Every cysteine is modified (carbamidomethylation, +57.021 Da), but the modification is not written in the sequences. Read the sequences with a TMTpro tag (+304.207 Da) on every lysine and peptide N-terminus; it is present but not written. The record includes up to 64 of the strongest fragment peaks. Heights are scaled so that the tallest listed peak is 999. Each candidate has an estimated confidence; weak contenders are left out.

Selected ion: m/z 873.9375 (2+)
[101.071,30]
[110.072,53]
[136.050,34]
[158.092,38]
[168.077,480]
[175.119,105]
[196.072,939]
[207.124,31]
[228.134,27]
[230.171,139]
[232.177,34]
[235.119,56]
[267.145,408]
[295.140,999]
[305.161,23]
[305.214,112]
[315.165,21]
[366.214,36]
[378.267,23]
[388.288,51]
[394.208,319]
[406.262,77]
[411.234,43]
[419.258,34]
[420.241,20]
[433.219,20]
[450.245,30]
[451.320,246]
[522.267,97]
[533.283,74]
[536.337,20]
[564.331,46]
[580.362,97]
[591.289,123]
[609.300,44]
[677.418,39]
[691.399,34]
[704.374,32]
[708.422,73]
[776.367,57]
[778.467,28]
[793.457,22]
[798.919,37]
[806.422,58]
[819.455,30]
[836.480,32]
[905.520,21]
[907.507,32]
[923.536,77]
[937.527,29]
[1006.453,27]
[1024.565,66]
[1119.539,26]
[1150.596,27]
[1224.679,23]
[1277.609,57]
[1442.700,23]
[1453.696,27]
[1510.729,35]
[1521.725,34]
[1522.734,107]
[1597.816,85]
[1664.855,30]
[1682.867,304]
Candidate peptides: {"TGTLTENEM(ox)QFR": "90%"}
Theoretical neutral mass: 1745.8579 Da | Error: +1.5 ppm | Intensity explained: 14% | Cleavages seen: 8 of 11 | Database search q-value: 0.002 | Protein match: Phospholipid-transporting ATPase IF (ATP11B, Q9Y2G3) | Species: Homo sapiens | Observed mass: 1745.860 Da
Labelled peaks:
101.07  imm. Q
158.09  y1-NH3
175.12  y1
305.16  y2-NH3
305.21  tag ion
378.27  a1
406.26  b1
433.22  y3-NH3
450.25  y3
533.28  y4-CH4SO
536.34  a3
564.33  b3
677.42  b4
776.37  y6-CH4SO
778.47  b5
907.51  b6
1006.45  y8-CH4SO
1119.54  y9-CH4SO
1150.60  b8
1277.61  y11-CH4SO

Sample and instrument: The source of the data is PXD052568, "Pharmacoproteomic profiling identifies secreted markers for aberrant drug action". The sample derives from Homo sapiens. Experimental condition: strain: HepaRG. Proteolysis: trypsin.